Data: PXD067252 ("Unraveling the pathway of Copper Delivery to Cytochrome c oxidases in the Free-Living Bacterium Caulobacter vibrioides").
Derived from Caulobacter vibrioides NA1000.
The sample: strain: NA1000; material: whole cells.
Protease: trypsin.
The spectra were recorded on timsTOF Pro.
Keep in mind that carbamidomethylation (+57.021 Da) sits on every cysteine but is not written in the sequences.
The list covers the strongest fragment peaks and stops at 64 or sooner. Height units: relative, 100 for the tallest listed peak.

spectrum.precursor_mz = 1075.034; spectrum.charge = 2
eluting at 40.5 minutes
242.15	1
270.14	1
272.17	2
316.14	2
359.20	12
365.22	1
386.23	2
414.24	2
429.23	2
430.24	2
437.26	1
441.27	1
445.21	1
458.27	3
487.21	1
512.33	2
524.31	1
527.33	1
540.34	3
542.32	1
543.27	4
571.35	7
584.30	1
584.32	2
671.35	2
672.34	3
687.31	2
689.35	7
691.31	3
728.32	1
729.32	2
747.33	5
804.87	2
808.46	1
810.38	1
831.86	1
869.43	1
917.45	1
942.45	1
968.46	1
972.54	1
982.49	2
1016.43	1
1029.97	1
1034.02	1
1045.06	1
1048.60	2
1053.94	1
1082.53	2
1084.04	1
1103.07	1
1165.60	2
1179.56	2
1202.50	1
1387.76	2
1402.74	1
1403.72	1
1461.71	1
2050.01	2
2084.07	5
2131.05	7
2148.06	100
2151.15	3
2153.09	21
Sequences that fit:
  VSNIEM(+15.99)GPEGATFDIIVSPR at M+1 | 90%
Monoisotopic mass: 2147.0569 Da
Explained intensity: 53%
Cleavages seen: 7 of 19
Observed mass: 2148.053 Da (M+1 peak)
Order not fixed by the main ion series: V1-I4, M6-G7, P8-I15, P19-R20
Assignments:
242.15	1 [?]
270.14	1 [?]
272.17	2 [y2]
316.14	2 [?]
359.20	12 [y3]
365.22	1 [?]
386.23	2 [?]
414.24	2 [b4]
429.23	2 [?]
430.24	2 [?]
437.26	1 [?]
441.27	1 [?]
445.21	1 [?]
458.27	3 [y4]
487.21	1 [?]
512.33	2 [?]
524.31	1 [?]
527.33	1 [?]
540.34	3 [?]
542.32	1 [?]
543.27	4 [b5]
571.35	7 [y5]
584.30	1 [?]
584.32	2 [?]
671.35	2 [?]
672.34	3 [?]
687.31	2 [?]
689.35	7 [?]
691.31	3 [?]
728.32	1 [?]
729.32	2 [b7-18]
747.33	5 [b7]
804.87	2 [?]
808.46	1 [?]
810.38	1 [?]
831.86	1 [?]
869.43	1 [?]
917.45	1 [?]
942.45	1 [?]
968.46	1 [?]
972.54	1 [?]
982.49	2 [?]
1016.43	1 [?]
1029.97	1 [?]
1034.02	1 [?]
1045.06	1 [?]
1048.60	2 [?]
1053.94	1 [?]
1082.53	2 [?]
1084.04	1 [?]
1103.07	1 [?]
1165.60	2 [?]
1179.56	2 [?]
1202.50	1 [?]
1387.76	2 [?]
1402.74	1 [?]
1403.72	1 [?]
1461.71	1 [?]
2050.01	2 [?]
2084.07	5 [?]
2131.05	7 [?]
2148.06	100 [precursor]
2151.15	3 [?]
2153.09	21 [?]